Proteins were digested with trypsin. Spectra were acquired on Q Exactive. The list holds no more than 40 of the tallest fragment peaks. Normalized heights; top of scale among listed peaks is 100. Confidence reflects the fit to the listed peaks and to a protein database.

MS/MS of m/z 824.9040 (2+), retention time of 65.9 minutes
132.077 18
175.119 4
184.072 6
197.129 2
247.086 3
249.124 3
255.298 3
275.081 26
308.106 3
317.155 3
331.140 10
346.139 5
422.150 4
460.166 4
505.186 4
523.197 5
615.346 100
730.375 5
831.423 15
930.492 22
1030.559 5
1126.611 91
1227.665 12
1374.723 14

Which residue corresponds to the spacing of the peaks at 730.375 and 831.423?
For a gap of 101.048, the match is threonine (T), with residue mass 101.048.

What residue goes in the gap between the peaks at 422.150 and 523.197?
Gap of 101.047 observed, consistent with residue mass 101.048 for threonine (T).

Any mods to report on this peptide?
Yes, the following: carbamidomethylation on the N-terminus and carbamidomethylation on C2.

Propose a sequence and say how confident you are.
1) [Carbamidomethyl]-GC[Carbamidomethyl]FTPVVTDPITER, probable, 85%

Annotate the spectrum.
- 615.346: y(5)
- 1126.611: y(10)
- 275.081: b(2)
- 930.492: y(8)
- 831.423: y(7)
- 1374.723: y(12)
- 1227.665: y(11)
- 523.197: b(4)
- 730.375: y(6)
- 422.150: b(3)
- 175.119: y(1)
- 505.186: b(4)-H2O
- 247.086: a(2)
- 249.124: internal-FT
- 308.106: internal-C[Carbamidomethyl]F
- 197.129: internal-PV

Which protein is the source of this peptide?
Nebulin (Neb, A0A571BF58), residues 7299 to 7312; it is shared, with other genes numbering 1.

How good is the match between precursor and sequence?
The expected m/z is 824.9036, making the error +0.5 ppm.

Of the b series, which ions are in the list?
b2, b3 and b4.

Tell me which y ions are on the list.
y1, y5, y6, y7, y8, y10, y11 and y12.